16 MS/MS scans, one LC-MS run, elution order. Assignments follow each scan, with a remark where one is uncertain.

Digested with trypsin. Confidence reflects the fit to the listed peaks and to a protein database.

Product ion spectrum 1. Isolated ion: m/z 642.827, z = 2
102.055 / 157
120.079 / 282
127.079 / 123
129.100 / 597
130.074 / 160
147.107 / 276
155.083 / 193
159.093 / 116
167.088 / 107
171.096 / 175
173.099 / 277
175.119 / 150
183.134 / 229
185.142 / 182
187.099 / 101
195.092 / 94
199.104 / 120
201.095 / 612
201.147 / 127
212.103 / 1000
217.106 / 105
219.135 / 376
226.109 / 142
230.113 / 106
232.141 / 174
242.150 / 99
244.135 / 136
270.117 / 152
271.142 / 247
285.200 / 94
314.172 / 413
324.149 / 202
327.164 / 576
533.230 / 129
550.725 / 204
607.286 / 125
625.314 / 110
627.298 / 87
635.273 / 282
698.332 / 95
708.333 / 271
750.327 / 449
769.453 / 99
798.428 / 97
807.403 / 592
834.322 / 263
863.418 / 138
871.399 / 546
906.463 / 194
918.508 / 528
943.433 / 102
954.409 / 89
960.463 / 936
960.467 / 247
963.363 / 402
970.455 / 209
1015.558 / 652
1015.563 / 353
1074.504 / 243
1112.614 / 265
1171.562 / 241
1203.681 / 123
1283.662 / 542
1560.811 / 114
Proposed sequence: AELVYTSTMP(ox)R via the M+1 peak (0.40); or AELVYTSTM(ox)PR via the M+1 peak (0.30)
Positional isomers that this scan does not fully resolve.
Ion assignments, taking the likeliest candidate:
mz,ion
102.055,imm E
175.119,y1
271.142,y2-NH3
314.172,b3
607.286,y5
708.333,y6
871.399,y7

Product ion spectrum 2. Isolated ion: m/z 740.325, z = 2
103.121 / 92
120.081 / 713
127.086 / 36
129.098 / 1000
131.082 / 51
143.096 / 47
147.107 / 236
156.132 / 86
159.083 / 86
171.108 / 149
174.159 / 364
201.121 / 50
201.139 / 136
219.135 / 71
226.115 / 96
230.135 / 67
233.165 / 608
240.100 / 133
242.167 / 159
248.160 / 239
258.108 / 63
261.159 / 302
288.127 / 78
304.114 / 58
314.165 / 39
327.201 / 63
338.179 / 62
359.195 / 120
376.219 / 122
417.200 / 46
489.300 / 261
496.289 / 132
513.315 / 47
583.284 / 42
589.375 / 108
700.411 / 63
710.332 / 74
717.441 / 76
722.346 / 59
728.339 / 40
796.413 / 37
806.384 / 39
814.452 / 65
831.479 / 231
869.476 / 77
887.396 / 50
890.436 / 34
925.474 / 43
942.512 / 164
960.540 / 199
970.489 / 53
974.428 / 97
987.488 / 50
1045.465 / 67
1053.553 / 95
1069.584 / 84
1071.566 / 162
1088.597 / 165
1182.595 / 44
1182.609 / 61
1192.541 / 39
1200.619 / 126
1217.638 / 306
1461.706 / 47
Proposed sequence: SAEFASSSSSMNFK (0.65)
Ion assignments:
mz,ion
120.081,imm F
131.082,a2
887.396,y8
974.428,y9
1045.465,y10
1192.541,y11

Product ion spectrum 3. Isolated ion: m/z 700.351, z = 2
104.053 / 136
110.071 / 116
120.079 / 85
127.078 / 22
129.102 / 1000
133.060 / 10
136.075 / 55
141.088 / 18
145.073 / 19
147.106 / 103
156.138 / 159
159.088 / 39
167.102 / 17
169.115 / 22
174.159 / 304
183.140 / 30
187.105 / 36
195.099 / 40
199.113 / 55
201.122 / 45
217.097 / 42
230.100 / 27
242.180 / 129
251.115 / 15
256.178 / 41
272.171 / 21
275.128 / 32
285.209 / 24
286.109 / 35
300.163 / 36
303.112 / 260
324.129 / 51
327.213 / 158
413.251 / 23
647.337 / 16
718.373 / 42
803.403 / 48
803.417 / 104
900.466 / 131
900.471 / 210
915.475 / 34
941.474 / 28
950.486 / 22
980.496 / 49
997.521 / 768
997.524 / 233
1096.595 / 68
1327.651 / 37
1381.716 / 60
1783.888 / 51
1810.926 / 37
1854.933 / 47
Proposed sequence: NGMVPPPQQFAGR via the M+1 peak (0.85)
Calculated monoisotopic mass: 1397.6874 Da
Ion assignments:
mz,ion
104.053,imm M
120.079,imm F
303.112,b3
803.417,y7
900.466,y8
980.496,y9-NH3
997.521,y9
1096.595,y10

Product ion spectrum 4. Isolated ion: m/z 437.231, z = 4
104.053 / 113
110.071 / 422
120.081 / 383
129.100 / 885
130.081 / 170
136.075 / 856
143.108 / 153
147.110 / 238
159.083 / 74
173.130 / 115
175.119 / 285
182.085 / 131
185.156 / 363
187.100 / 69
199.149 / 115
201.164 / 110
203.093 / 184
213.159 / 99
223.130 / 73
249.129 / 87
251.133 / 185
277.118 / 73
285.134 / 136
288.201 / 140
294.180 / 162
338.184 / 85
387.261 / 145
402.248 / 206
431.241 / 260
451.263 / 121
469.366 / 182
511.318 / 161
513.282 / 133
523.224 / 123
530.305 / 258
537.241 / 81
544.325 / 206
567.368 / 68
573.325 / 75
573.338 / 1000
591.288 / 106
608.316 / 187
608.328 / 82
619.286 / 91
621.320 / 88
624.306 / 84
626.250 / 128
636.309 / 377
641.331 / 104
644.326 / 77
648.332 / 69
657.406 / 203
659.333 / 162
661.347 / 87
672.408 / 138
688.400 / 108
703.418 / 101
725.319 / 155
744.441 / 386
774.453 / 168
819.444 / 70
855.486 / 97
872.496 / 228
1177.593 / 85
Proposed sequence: IVNHTTGDYSLIHFK via the M+1 peak (0.98)
Calculated monoisotopic mass: 1743.8944 Da
Ion assignments:
mz,ion
110.071,imm H
120.081,imm F
136.075,imm Y
147.110,y1
213.159,b2
294.180,y2
431.241,y3
451.263,internal-SLIH
544.325,y4
641.331,y11 2+
657.406,y5
744.441,y6

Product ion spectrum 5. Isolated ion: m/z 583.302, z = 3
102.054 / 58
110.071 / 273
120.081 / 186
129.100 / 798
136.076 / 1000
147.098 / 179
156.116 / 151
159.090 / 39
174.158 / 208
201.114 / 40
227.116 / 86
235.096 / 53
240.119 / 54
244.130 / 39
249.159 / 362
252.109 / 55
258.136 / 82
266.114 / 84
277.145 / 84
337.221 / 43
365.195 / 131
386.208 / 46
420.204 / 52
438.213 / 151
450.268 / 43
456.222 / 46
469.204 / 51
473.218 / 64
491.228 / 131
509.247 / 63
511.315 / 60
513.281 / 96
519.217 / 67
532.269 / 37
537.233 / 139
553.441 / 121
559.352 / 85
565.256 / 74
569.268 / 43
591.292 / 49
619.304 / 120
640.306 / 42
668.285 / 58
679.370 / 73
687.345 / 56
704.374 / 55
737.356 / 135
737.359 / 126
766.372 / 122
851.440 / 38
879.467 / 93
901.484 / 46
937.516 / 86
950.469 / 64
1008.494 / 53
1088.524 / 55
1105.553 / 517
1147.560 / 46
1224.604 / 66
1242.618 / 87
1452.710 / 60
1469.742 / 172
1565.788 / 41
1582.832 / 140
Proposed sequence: YLLNHPEIFSEQQK via the M+2 peak (0.99)
Calculated monoisotopic mass: 1744.8784 Da
Ion assignments:
mz,ion
102.054,imm E
110.071,imm H
120.081,imm F
136.076,imm Y
249.159,a2
252.109,internal-NH
365.195,internal-LNH
386.208,y3-NH3
532.269,y4
619.304,y5
766.372,y6
879.467,y7
1008.494,y8
1088.524,y9-NH3
1105.553,y9
1224.604,y10-H2O
1242.618,y10
1452.710,y12-NH3
1469.742,y12
1565.788,y13-NH3
1582.832,y13

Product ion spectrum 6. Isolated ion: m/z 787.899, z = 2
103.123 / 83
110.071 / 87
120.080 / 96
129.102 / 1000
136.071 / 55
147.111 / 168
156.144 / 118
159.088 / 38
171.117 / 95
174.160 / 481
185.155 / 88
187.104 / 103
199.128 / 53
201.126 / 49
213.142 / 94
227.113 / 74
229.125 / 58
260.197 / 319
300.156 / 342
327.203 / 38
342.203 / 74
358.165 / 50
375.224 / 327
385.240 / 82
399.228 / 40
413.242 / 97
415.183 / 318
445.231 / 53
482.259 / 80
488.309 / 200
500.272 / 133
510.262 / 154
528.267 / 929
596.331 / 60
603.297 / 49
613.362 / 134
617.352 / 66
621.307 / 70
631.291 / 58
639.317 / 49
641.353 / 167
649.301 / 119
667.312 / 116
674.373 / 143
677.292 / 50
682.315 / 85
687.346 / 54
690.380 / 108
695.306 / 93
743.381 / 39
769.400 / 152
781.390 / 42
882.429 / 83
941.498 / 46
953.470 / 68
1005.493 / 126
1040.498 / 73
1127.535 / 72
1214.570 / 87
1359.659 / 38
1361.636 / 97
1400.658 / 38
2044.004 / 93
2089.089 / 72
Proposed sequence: LVFSSSATVYGDATR via the M+1 peak (0.90)
Calculated monoisotopic mass: 1572.7784 Da
Ion assignments:
mz,ion
120.080,imm F
682.315,y6
781.390,y7
882.429,y8
953.470,y9
1040.498,y10
1127.535,y11
1214.570,y12
1361.636,y13

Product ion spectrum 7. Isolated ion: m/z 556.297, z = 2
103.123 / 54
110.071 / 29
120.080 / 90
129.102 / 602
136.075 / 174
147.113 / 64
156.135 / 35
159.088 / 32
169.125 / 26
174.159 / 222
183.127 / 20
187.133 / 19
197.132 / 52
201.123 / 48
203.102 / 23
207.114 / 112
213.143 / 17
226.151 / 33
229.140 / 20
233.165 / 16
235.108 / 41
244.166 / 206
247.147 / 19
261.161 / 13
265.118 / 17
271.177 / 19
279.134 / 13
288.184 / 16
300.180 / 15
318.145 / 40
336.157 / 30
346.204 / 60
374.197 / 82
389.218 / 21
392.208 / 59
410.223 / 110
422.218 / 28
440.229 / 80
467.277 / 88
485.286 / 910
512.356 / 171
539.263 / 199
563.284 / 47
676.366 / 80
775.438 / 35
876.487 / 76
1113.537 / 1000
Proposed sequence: AYTVLFGDPK via the M+1 peak (0.95)
Calculated monoisotopic mass: 1109.5757 Da
Ion assignments:
mz,ion
120.080,imm F
129.102,y1-H2O
136.075,imm Y
147.113,y1
207.114,a2
235.108,b2
244.166,y2
318.145,b3-H2O
336.157,b3
563.284,y5
676.366,y6
775.438,y7
876.487,y8

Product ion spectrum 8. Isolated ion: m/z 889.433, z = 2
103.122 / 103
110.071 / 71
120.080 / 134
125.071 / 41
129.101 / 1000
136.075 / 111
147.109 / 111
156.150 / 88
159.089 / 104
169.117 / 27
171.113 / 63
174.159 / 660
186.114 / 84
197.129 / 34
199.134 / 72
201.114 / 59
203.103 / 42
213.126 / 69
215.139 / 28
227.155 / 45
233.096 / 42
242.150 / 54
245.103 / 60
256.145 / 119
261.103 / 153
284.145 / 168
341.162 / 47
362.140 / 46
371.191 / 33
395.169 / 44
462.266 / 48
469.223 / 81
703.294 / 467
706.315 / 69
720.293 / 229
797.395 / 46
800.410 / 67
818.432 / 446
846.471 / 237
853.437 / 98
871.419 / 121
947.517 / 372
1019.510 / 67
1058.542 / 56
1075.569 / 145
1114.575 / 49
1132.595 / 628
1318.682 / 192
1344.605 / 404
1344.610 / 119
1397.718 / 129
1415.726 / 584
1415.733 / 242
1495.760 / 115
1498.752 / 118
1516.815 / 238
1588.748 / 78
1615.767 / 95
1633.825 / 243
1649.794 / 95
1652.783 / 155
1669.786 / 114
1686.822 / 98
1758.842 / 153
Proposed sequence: METPWGQTSSPITVSR via the M+1 peak (0.90)
Calculated monoisotopic mass: 1775.8512 Da
Ion assignments:
mz,ion
159.089,imm W
233.096,a2
341.162,internal-PWG
362.140,b3
462.266,y4
469.223,internal-PWGQ
846.471,y8
947.517,y9
1058.542,y10-NH3
1075.569,y10
1114.575,y11-H2O
1132.595,y11
1318.682,y12
1397.718,y13-H2O
1415.726,y13
1498.752,y14-H2O

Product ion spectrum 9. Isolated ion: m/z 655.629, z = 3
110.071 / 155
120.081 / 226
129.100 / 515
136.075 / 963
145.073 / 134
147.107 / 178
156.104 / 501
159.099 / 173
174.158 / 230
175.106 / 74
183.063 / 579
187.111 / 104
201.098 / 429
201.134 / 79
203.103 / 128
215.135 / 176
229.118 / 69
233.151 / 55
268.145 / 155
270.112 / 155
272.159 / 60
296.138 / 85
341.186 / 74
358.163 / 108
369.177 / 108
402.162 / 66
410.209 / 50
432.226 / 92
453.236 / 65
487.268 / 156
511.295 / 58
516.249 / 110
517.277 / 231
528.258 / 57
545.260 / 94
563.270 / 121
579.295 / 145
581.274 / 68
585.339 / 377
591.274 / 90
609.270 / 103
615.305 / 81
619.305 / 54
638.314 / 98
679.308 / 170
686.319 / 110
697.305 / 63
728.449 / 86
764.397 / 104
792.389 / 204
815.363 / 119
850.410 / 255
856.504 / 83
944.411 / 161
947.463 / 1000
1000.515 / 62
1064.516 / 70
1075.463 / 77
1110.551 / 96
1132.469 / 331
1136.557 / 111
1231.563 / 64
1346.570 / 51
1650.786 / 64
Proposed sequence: IEDLFDVGMEEASESHR via the M+1 peak (0.90)
Calculated monoisotopic mass: 1962.8629 Da
Ion assignments:
mz,ion
110.071,imm H
120.081,imm F
215.135,a2
358.163,b3
453.236,b4-H2O
528.258,y4
686.319,y6
815.363,y7
944.411,y8
1075.463,y9
1132.469,y10
1346.570,y12

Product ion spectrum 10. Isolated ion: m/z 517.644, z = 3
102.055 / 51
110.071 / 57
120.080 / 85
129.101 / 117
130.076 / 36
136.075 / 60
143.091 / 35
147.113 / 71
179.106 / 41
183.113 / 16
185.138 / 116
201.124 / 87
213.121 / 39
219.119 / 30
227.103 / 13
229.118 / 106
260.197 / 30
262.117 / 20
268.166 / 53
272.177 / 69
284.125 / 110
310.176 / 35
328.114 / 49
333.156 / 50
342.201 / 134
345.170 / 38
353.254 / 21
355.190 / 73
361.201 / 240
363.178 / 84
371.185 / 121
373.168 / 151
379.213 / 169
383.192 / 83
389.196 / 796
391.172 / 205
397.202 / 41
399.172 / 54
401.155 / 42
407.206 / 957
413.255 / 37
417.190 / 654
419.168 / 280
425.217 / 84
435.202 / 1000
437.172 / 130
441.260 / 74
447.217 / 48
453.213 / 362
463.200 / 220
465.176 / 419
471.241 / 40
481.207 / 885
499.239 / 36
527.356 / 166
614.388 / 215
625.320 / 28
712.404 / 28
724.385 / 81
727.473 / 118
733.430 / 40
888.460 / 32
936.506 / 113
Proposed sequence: VEIVPGEVISPGLIK via the M+1 peak (0.90)
Calculated monoisotopic mass: 1548.9127 Da
Ion assignments:
mz,ion
102.055,imm E
129.101,y1-H2O
147.113,y1
201.124,a2
229.118,b2
260.197,y2
342.201,b3
527.356,y5
614.388,y6
724.385,b7
727.473,y7

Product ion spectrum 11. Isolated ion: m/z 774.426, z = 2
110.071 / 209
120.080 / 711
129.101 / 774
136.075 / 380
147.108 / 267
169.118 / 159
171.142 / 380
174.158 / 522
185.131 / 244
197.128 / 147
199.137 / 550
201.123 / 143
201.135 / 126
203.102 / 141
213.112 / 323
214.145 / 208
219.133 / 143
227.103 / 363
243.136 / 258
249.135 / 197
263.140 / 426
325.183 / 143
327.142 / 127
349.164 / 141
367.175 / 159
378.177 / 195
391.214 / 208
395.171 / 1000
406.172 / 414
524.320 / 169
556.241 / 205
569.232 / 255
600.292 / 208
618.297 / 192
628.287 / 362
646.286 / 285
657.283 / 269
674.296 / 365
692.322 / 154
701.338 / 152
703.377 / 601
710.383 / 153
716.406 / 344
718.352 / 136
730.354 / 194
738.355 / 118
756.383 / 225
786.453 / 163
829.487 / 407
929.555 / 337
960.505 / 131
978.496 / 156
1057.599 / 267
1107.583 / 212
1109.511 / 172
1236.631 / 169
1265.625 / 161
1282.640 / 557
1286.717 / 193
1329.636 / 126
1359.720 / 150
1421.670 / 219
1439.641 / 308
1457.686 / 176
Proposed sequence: VVIEFSSPNIAKPF (0.80)
Ion assignments:
mz,ion
120.080,imm F
263.140,y2
786.453,y7
960.505,y9
1107.583,y10
1236.631,y11

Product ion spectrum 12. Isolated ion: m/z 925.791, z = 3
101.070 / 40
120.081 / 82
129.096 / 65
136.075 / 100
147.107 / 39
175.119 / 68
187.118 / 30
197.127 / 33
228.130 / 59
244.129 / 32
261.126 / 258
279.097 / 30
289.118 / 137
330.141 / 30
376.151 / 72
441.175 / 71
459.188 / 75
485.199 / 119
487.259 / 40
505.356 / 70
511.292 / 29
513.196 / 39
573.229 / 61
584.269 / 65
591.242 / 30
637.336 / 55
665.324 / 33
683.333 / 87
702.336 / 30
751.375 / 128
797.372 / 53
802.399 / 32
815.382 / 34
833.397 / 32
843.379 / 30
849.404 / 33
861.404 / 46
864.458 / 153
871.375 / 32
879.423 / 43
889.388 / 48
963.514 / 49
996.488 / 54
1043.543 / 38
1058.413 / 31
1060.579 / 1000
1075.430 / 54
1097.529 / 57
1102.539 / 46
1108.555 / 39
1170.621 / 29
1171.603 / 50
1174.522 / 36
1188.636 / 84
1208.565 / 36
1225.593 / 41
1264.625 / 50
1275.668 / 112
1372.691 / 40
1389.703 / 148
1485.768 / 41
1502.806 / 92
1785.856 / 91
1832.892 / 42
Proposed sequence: (+26)-DFSTNPNSADVVLNSQPVLNYDALR (0.85)
Calculated monoisotopic mass: 2774.3511 Da
Ion assignments:
mz,ion
101.070,imm Q
120.081,imm F
136.075,imm Y
175.119,y1
197.127,internal-PV
261.126,a2
279.097,internal-YD
289.118,b2
330.141,internal-NSQ
376.151,b3
459.188,b4-H2O
485.199,internal-PNSAD
573.229,b5-H2O
584.269,internal-PNSADV
591.242,b5
637.336,y5
751.375,y6
864.458,y7
1043.543,y9-NH3
1058.413,b10-NH3
1060.579,y9
1075.430,b10
1170.621,y10-H2O
1171.603,y10-NH3
1188.636,y10
1275.668,y11
1372.691,y12-NH3
1389.703,y12
1485.768,y13-NH3
1502.806,y13

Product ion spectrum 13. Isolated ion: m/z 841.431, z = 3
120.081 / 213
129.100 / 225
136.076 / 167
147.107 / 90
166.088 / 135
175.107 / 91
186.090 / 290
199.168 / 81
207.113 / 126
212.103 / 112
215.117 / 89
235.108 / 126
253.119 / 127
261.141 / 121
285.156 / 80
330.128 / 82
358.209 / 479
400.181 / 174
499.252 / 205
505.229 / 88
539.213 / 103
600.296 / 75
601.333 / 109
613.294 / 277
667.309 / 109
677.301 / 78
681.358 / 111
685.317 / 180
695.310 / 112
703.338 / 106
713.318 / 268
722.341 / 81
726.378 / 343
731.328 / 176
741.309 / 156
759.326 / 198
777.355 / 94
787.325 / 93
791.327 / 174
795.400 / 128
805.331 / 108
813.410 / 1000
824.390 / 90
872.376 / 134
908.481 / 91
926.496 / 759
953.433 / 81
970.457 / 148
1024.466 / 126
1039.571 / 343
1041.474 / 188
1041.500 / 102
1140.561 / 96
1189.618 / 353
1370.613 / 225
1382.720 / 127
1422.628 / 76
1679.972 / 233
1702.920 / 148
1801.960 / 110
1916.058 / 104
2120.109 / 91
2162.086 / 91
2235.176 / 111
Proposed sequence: ANVDVTNQQAVDDLLLSLDGT(-h2o)PNK (0.50); or ANVDVTNQQAVDDLLLSLD(-h2o)GTPNK (0.40)
Positional isomers that this scan does not fully resolve.
Ion assignments, taking the likeliest candidate:
mz,ion
186.090,b2
212.103,internal-PN
285.156,b3
330.128,internal-VDD
358.209,y3
400.181,b4
499.252,b5
600.296,b6
613.294,y6
726.378,y7
795.400,y8-H2O
813.410,y8
824.390,b8-H2O
908.481,y9-H2O
926.496,y9
953.433,b9-NH3
970.457,b9
1024.466,b10-NH3
1039.571,y10
1041.500,b10
1140.561,b11
1370.613,b13
1382.720,y13

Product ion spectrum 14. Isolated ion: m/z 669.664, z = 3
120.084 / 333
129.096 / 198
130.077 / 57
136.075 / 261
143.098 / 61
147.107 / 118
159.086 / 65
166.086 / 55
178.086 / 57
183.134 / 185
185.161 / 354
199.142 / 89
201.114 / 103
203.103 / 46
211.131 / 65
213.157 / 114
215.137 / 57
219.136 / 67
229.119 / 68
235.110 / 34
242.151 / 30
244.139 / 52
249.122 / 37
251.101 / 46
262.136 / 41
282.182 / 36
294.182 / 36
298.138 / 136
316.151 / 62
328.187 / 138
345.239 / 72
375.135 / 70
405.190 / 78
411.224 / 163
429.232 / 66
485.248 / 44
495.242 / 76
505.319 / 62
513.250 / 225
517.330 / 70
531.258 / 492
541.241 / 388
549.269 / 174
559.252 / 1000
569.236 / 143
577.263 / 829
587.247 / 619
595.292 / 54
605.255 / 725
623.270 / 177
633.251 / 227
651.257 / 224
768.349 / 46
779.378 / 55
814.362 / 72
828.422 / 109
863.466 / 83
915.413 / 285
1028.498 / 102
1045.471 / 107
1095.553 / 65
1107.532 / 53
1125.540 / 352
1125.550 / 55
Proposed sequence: VIDYYNLPLTFEEFDK via the M+1 peak (0.80)
Ion assignments:
mz,ion
136.075,imm Y
213.157,b2
262.136,y2
328.187,b3
768.349,b6
814.362,y6
915.413,y7
1028.498,y8
1107.532,y9-H2O
1125.550,y9

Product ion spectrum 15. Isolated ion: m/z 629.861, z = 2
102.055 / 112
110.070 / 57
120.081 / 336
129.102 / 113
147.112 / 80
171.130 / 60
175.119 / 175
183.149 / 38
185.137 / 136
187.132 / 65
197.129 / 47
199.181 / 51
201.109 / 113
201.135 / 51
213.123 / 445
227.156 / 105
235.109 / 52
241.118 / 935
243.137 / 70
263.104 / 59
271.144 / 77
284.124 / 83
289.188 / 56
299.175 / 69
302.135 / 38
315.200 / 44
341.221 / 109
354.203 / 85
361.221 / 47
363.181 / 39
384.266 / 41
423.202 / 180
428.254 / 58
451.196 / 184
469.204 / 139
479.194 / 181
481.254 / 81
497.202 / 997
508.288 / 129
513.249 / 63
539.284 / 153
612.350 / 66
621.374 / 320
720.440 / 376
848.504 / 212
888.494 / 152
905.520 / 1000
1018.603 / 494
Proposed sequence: (+26)-VDIGQVIFSVR (0.90)
Calculated monoisotopic mass: 1257.7081 Da
Ion assignments:
mz,ion
120.081,imm F
175.119,y1
213.123,a2
235.109,internal-FS
241.118,b2
341.221,internal-QVI
354.203,b3
361.221,y3
508.288,y4
539.284,b5
621.374,y5
720.440,y6
848.504,y7
888.494,y8-NH3
905.520,y8
1018.603,y9

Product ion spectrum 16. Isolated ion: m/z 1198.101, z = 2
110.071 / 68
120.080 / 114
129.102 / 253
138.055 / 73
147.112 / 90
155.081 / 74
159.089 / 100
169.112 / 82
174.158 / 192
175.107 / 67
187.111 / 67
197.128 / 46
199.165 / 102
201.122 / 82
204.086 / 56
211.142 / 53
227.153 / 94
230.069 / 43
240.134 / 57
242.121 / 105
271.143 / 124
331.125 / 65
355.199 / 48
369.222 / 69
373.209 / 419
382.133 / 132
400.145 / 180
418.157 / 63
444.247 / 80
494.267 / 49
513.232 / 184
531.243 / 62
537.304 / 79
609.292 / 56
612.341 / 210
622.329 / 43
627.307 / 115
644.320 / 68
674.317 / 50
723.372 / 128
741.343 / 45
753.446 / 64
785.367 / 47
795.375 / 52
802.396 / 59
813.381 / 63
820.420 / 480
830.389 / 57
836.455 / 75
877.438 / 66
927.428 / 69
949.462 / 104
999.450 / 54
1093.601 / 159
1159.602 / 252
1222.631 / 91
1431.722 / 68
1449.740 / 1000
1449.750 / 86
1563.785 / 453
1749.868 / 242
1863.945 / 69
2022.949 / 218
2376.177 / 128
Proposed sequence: DNTSILWNPEEGSLLTQFATR via the M+3 peak (0.98)
Calculated monoisotopic mass: 2391.1707 Da
Ion assignments:
mz,ion
120.080,imm F
159.089,imm W
331.125,b3
400.145,b4-H2O
418.157,b4
494.267,y4
513.232,b5-H2O
531.243,b5
622.329,y5
627.307,b6-NH3
644.320,b6
723.372,y6
813.381,b7-NH3
830.389,b7
836.455,y7
927.428,b8-NH3
1093.601,y10
1222.631,y11
1431.722,y13-NH3